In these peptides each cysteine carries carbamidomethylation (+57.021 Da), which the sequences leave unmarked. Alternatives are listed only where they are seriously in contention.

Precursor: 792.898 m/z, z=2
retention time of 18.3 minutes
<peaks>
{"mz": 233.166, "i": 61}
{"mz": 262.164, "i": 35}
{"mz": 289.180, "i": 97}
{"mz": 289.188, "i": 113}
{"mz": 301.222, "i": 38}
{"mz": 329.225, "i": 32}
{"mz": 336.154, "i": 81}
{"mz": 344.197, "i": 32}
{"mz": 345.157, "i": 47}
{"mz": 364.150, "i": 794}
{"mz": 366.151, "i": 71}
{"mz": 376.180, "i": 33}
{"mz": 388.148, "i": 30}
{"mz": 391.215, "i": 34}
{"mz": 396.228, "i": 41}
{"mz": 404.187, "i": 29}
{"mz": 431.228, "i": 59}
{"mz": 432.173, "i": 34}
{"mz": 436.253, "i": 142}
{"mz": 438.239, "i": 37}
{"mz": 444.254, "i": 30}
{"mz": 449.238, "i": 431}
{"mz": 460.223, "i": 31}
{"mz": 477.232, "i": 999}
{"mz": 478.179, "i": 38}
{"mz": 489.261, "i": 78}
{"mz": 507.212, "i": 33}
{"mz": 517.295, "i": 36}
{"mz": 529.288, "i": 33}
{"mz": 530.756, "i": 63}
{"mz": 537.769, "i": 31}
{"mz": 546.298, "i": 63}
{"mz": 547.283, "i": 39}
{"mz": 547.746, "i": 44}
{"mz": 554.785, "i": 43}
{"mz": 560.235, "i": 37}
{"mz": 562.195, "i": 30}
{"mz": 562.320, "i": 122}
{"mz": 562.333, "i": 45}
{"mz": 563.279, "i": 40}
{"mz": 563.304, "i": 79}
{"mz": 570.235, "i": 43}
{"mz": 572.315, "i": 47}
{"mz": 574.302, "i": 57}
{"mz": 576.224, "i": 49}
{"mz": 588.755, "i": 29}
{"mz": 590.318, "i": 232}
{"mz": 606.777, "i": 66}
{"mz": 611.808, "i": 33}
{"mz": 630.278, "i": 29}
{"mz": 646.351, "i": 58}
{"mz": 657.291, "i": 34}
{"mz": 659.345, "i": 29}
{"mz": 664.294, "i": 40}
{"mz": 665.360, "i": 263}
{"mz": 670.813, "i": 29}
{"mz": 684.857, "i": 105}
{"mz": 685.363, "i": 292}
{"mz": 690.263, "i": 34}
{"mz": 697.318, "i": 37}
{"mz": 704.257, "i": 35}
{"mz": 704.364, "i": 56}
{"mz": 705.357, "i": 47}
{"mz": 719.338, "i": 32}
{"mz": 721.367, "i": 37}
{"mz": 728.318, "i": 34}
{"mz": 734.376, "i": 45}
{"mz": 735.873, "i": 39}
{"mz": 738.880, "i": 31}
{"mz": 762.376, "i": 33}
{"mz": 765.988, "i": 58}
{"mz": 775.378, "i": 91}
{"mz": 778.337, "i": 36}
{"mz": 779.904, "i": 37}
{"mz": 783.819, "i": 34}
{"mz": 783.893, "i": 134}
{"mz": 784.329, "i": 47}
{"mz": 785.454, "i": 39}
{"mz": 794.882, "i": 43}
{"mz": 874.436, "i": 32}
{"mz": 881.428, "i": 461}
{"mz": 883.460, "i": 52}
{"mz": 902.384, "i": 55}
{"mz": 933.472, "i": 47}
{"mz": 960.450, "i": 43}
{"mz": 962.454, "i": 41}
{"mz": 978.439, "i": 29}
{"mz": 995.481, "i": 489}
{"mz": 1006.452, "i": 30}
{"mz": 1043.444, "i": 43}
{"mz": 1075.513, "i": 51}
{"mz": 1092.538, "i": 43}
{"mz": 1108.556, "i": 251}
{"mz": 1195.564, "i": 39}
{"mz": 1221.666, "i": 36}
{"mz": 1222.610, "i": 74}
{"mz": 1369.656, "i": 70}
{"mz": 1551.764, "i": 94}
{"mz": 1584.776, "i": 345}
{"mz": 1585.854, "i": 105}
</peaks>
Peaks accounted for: y3 +AAK (289.188), y4 +F (436.253), y6 +TQ (665.360), y8 +SE (881.428), y9 +N (995.481), y10 +I (1108.556), y10²⁺ (554.785), y11 +I (1221.666), y12²⁺ +F (684.857), b3 +TDF (364.150), b4 +I (477.232), b5 +I (590.318), b6 +N (704.364), y5-NH3 (547.283), y9-NH3 (978.439), b5-H2O (572.315), a3 (336.154), a4 (449.238), a5 (562.320), parent-H2O²⁺ (783.893), internal-NSET (432.173)
Leading candidate: TDFIINSETQFAAK
ID confidence: firm
Alternative assignments: none close
PTMs: none
Formula: C71H109N17O24
Calculated monoisotopic mass: 1583.7831 Da
Share of listed intensity explained: 54%
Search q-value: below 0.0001
Source protein: Transcription-repair-coupling factor (mfd, A0AAX0WQL0)
Residues: 925-938
Species: Akkermansia muciniphila

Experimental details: The biological material was derived from Akkermansia muciniphila ATCC BAA-835. Experimental condition: strain: ATCC BAA-835; treatment: monoculture; medium: BHI base medium; material: cell pellet; time: 24 h. Protease for the digest: trypsin. The peptides were measured on timsTOF Pro.